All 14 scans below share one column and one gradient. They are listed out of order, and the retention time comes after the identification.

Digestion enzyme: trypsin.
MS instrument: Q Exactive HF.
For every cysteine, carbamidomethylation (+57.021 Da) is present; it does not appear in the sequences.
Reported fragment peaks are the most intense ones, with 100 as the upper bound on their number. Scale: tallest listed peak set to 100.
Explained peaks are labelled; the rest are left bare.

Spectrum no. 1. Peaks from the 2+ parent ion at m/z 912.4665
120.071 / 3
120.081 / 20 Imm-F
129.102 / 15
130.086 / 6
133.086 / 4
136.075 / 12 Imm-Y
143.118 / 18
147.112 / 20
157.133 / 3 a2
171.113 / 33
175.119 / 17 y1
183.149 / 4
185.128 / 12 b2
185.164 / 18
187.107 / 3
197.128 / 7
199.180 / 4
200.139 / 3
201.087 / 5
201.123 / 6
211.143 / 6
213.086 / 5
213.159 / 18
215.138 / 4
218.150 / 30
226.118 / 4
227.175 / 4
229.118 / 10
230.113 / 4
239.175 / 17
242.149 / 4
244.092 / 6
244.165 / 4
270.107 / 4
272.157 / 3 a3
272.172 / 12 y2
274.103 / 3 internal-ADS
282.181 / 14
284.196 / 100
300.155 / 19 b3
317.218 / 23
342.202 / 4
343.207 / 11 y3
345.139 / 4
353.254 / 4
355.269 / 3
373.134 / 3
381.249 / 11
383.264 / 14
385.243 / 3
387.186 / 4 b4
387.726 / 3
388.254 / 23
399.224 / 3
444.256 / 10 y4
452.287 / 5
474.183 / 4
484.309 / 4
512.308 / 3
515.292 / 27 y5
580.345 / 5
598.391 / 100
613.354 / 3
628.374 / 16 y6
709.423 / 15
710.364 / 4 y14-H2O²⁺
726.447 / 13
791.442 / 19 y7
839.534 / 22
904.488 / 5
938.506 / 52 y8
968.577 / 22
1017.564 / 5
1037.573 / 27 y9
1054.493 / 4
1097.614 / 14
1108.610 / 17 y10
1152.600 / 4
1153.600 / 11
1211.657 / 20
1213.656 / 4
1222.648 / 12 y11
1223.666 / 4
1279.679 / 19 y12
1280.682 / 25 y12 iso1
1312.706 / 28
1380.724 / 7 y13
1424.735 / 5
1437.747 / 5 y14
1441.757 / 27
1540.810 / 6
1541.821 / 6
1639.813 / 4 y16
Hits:
#1 IADSGTGNAVFYLATAPR: 0.99
Retention time: 97.9 min

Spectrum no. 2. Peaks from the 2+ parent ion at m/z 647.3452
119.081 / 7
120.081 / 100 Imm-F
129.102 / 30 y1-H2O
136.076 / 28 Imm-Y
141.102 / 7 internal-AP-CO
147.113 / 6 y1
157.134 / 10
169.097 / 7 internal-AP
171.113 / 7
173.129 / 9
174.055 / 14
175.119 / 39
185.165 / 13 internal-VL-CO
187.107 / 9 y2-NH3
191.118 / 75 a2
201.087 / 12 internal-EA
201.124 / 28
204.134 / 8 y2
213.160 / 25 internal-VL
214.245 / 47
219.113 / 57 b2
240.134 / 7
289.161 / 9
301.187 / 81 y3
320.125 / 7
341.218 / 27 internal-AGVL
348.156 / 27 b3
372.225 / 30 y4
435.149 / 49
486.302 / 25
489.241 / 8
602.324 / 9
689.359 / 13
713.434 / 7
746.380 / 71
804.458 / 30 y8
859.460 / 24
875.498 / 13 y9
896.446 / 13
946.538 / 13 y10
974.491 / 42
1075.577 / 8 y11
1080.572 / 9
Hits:
#1 AFEAAGVLYAPGK: 0.99
Retention time: 83.6 min

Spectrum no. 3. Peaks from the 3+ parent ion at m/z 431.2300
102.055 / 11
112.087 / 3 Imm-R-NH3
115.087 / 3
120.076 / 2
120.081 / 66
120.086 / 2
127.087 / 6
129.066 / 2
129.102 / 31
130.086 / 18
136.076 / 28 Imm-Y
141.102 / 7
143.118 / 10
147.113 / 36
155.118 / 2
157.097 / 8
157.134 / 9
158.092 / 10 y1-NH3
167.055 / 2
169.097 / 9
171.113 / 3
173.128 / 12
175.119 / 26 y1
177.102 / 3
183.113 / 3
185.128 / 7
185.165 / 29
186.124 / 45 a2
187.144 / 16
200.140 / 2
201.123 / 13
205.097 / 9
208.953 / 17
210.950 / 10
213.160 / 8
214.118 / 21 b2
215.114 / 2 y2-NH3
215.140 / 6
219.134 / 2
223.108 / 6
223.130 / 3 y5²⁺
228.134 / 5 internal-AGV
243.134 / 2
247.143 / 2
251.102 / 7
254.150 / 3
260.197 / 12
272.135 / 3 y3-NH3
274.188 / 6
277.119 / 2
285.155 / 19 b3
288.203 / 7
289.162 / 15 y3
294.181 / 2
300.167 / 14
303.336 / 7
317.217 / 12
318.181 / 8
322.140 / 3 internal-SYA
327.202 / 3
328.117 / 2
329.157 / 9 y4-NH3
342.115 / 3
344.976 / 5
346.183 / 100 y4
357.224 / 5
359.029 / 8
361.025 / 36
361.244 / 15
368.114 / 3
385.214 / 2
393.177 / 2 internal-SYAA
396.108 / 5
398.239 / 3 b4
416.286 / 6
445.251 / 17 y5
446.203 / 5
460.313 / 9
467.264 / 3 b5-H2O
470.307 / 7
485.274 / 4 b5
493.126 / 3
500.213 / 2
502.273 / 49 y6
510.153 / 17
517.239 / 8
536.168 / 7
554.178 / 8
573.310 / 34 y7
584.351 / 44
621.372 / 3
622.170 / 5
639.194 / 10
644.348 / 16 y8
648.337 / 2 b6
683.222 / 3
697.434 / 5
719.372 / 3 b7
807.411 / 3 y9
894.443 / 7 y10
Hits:
#1 NVALSYAAGVGGGR: 0.99
Retention time: 67.5 min

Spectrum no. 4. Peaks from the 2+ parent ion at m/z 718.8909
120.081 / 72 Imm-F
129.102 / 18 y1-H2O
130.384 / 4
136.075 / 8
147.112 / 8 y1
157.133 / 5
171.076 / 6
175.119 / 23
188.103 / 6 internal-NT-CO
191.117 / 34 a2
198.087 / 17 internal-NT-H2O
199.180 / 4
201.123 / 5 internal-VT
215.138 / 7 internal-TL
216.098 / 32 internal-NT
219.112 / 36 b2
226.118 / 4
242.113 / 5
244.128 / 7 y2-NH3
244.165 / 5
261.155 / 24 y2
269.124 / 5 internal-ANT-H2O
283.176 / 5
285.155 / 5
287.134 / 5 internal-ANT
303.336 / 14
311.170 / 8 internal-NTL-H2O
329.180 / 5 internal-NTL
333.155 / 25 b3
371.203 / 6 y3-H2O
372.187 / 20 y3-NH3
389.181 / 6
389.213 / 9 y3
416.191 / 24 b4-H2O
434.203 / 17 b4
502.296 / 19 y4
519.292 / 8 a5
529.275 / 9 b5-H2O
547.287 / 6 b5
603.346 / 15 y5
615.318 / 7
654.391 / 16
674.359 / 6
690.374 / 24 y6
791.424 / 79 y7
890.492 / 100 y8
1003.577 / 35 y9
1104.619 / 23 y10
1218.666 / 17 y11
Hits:
#1 FANTLVTSTLQNK: 0.99
Retention time: 79.8 min

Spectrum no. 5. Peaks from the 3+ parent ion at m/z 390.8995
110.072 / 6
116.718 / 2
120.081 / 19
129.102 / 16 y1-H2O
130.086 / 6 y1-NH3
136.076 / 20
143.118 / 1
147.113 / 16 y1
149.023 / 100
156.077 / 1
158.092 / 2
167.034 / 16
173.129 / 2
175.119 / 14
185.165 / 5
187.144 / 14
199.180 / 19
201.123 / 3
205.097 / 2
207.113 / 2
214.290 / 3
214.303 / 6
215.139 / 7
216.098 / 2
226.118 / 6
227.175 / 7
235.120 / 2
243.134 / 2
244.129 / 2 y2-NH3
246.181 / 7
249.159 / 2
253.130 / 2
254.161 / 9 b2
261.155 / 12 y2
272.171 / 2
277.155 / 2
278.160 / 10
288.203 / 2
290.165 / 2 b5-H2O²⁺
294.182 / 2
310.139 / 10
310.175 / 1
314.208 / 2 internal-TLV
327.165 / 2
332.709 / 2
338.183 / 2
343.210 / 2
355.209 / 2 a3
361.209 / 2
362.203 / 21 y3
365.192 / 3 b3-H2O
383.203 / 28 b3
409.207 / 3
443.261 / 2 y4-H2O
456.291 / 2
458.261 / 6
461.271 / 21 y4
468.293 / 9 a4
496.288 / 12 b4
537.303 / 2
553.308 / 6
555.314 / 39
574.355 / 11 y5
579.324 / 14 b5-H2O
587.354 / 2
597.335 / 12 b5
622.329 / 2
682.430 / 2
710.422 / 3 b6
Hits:
#1 RPEITLVTNK: 0.99
Retention time: 53.9 min

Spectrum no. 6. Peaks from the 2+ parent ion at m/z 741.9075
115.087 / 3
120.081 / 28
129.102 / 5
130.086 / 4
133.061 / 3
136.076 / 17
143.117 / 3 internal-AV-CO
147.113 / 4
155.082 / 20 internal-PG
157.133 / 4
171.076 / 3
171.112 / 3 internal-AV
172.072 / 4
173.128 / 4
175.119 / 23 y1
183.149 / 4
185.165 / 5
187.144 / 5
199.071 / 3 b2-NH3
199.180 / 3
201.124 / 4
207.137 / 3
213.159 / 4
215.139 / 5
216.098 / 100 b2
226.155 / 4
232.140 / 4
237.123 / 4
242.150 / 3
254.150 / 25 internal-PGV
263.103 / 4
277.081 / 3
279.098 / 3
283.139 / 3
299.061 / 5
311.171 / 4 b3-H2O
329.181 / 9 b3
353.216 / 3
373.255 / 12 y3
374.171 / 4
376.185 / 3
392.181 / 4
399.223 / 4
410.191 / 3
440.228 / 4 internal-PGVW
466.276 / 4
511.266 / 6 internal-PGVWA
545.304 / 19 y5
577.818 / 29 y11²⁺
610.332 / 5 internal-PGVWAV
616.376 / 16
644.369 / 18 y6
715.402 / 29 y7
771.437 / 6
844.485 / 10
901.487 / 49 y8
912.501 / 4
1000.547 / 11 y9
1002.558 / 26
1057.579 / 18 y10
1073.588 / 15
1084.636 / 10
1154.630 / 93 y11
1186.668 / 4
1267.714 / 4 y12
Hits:
#1 TNLPGVWAVGDVVR: 0.99
Retention time: 103.0 min

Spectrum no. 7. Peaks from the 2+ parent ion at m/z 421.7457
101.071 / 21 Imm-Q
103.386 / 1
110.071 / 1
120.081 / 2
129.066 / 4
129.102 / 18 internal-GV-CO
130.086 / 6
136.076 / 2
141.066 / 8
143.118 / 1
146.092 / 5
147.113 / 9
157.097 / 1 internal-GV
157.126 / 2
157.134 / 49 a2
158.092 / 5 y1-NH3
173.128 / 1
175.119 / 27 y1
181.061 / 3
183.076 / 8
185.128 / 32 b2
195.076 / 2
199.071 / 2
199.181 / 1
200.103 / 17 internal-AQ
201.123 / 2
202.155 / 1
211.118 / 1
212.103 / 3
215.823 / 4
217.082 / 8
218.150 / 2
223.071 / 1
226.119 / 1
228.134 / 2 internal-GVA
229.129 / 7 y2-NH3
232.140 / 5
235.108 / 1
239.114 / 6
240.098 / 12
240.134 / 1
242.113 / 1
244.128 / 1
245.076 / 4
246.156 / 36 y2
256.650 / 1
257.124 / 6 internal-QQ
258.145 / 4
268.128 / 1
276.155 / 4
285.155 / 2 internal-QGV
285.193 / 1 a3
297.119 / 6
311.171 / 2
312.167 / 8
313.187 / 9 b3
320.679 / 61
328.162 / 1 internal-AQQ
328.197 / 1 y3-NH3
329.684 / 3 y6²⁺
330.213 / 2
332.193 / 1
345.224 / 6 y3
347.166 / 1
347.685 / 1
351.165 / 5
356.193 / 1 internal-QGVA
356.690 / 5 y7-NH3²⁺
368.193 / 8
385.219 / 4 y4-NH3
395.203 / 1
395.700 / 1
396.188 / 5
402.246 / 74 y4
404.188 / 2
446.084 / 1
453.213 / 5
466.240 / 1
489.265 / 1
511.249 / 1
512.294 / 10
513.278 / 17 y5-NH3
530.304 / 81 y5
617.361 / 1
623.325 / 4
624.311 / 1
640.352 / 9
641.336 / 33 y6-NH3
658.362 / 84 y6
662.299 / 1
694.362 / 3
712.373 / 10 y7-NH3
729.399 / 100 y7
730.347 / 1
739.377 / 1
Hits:
#1 IAQQGVAR: 0.95
Retention time: 24.8 min

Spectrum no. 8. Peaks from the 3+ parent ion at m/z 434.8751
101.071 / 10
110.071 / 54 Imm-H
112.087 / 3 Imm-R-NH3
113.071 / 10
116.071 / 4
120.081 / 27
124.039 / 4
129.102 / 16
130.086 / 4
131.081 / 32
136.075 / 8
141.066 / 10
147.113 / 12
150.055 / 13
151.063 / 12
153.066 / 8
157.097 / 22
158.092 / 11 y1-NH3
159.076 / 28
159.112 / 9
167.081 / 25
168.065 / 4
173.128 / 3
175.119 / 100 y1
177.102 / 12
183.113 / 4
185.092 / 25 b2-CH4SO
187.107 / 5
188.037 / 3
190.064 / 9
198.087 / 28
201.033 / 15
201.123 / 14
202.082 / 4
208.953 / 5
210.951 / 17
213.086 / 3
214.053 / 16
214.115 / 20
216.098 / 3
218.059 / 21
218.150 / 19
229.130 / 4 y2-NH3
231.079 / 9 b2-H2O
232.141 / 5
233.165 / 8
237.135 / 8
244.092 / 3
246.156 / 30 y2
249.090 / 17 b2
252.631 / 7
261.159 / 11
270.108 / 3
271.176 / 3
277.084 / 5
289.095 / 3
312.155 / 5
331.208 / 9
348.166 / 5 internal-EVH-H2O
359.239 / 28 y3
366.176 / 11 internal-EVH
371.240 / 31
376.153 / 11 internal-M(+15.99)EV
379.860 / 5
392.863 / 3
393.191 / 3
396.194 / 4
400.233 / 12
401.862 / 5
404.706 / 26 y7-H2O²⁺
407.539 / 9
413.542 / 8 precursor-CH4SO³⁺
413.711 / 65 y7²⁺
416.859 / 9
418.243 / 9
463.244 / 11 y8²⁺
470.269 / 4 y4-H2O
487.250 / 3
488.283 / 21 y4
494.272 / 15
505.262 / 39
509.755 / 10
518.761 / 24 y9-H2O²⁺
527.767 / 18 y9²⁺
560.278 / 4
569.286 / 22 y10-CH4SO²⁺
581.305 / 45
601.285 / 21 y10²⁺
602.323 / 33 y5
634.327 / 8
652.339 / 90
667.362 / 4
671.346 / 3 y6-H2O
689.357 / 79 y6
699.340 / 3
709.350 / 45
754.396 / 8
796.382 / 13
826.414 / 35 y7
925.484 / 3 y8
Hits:
#1 TM(+15.99)EVHSNEIAR: 0.99
Retention time: 29.5 min

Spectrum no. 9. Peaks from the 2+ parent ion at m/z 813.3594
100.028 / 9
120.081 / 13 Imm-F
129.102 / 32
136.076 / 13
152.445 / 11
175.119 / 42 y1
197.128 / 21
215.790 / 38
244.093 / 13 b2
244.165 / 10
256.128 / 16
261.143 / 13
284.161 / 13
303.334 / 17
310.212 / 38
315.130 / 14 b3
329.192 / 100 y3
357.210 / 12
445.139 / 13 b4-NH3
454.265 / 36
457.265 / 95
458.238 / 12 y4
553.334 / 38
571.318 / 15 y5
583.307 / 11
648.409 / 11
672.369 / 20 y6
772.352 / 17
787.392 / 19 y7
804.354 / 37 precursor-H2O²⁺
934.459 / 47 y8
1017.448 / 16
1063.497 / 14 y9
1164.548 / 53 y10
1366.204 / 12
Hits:
#1 QDAM(+15.99)TEFDTLEPGR: 0.99
Retention time: 72.4 min

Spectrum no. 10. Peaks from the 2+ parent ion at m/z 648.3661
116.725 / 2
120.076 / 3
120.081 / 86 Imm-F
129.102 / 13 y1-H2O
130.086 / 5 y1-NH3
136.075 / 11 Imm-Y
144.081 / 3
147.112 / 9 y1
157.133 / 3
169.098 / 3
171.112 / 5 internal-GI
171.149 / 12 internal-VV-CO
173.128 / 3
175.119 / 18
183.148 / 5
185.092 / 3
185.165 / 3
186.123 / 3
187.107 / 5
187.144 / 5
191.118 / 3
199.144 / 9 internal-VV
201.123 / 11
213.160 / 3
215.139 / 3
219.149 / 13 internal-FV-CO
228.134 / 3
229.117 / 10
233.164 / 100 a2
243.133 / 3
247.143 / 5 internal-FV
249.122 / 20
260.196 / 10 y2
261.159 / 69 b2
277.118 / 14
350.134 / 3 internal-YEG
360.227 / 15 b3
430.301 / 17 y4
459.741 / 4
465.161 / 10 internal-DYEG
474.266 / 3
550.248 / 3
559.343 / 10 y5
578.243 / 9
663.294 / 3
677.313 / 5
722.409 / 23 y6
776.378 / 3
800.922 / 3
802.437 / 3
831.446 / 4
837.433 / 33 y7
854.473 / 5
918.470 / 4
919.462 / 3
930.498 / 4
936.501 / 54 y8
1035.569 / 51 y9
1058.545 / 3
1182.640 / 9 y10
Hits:
#1 LFVVDYEGILK: 0.99
Retention time: 106.2 min

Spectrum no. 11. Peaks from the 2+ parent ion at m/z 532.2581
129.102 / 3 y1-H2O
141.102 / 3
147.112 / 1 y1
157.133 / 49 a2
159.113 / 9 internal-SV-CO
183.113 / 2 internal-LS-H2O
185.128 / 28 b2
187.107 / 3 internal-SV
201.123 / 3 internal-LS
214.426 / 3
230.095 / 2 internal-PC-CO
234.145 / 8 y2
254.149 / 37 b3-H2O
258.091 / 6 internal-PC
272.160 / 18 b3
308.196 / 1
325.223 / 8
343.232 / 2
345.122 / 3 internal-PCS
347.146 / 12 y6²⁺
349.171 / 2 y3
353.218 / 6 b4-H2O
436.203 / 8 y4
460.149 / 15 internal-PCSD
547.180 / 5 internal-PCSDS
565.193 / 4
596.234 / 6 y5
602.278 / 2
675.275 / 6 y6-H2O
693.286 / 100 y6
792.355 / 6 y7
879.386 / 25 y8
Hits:
#1 ALSVPCSDSK: 0.99
Retention time: 42.9 min

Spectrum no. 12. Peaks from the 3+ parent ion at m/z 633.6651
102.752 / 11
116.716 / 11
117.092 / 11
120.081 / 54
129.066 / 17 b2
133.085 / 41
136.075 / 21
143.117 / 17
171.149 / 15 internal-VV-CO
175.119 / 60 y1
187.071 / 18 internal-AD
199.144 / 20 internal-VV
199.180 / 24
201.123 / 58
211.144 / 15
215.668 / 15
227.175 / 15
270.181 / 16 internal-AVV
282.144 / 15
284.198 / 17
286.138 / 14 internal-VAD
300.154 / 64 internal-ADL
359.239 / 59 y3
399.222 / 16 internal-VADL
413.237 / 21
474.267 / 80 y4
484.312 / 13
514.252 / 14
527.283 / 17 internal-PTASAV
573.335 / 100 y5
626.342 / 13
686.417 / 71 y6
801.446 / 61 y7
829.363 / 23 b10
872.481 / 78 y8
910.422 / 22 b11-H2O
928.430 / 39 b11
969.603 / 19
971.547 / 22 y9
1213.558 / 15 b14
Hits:
#1 GAGSEPTASAVVADLVDIAR: 0.99
Retention time: 116.0 min

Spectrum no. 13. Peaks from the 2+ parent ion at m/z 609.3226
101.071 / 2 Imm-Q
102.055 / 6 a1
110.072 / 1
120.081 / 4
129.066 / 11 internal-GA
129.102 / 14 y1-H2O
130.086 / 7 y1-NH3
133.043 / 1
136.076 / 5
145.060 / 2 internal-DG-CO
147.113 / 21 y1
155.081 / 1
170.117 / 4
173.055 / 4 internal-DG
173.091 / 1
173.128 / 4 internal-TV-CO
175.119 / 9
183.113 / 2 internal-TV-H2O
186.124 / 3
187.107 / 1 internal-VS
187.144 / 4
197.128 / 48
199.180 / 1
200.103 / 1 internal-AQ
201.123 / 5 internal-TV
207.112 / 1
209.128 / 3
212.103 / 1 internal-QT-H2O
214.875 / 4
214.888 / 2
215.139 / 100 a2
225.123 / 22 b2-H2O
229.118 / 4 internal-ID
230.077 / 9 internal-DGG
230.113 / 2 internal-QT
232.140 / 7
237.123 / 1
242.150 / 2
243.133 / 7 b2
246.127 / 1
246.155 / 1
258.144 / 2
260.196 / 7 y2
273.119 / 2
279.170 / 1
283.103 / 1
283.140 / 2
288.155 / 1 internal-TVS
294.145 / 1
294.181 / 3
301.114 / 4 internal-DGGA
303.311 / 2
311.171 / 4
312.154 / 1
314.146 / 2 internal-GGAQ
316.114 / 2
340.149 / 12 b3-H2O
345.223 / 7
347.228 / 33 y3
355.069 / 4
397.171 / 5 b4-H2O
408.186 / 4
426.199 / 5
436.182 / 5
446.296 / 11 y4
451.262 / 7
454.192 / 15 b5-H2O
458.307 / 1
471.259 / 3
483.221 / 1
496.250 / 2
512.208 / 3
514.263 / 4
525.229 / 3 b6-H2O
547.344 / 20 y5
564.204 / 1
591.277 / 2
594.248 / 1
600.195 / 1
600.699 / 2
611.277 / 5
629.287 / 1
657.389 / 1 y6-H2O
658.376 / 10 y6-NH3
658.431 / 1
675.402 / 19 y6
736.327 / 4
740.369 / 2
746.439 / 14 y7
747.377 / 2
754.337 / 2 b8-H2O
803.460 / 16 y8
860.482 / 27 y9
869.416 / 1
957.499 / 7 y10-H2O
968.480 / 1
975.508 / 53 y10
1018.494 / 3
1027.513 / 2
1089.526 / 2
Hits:
#1 EIDGGAQTVSLK: 0.99
Retention time: 51.1 min

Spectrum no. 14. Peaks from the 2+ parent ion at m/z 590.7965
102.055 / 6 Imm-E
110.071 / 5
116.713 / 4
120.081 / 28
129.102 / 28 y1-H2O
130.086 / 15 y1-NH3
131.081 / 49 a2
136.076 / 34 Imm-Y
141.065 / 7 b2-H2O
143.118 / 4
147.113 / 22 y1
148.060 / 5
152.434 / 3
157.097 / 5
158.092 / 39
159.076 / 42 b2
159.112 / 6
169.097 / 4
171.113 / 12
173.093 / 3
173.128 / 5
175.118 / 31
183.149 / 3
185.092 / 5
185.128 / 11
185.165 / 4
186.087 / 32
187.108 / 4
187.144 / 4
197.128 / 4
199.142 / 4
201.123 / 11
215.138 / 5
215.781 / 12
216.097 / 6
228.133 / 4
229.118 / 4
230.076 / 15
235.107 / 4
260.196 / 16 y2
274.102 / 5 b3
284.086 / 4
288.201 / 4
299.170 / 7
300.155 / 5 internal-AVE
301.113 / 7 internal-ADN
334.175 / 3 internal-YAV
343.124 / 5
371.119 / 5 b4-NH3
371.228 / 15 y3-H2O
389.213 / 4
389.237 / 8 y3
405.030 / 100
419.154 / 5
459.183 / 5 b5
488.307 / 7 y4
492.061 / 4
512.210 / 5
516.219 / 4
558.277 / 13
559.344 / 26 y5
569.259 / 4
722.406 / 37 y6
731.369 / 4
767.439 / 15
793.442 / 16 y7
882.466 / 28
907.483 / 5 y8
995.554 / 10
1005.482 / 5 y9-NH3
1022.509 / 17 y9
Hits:
#1 SADNAYAVELK: 0.99
Retention time: 58.5 min